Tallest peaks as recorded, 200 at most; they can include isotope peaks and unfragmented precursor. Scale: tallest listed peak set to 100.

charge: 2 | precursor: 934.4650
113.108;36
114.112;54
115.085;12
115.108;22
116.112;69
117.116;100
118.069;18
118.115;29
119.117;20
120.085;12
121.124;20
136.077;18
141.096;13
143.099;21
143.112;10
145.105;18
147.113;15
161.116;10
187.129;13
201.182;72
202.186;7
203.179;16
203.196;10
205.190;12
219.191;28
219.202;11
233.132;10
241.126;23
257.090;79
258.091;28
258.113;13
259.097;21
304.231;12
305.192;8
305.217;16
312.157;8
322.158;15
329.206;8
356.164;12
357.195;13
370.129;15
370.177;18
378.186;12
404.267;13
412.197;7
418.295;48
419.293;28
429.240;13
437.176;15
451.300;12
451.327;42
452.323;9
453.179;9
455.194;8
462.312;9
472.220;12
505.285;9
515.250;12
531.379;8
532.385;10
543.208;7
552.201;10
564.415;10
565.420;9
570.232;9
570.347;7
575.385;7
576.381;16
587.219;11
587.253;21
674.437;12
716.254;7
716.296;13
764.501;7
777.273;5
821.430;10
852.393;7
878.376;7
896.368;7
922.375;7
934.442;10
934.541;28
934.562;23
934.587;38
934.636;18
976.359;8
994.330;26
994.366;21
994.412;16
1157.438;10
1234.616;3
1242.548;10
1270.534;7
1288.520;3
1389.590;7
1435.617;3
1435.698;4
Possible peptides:
1. (ac)-GTRDDEYDYLFK(itraq8) | probable
PTMs: acetylation on the N-terminus and an iTRAQ 8-plex tag on K12; Chemical formula: C77[13C]7H122N19[15N]O28; Monoisotopic mass: 1866.8943 Da; Cleavages seen: 8 of 11
Identified fragments: {"113.108": "reporter", "114.112": "reporter", "115.108": "reporter", "116.112": "reporter", "117.116": "reporter", "118.115": "reporter", "119.117": "reporter", "136.077": "imm Y", "305.217": "whole tag", "357.195": "b3+", "451.327": "y1+", "455.194": "b4-NH3+", "472.220": "b4+", "570.232": "b5-NH3+", "587.253": "b5+", "716.296": "b6+", "976.359": "b8-H2O+", "994.366": "b8+", "1157.438": "b9+", "1242.548": "a10+", "1270.534": "b10+"}

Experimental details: Sample origin: Rattus norvegicus. Recorded for this sample: strain: Sprague-Dawley; material: whole brain tissue; time: 24 h after surgery; mixed groups: cecal ligation and puncture sepsis and sham surgery. Digestion was done with trypsin. Data were collected on TripleTOF 5600.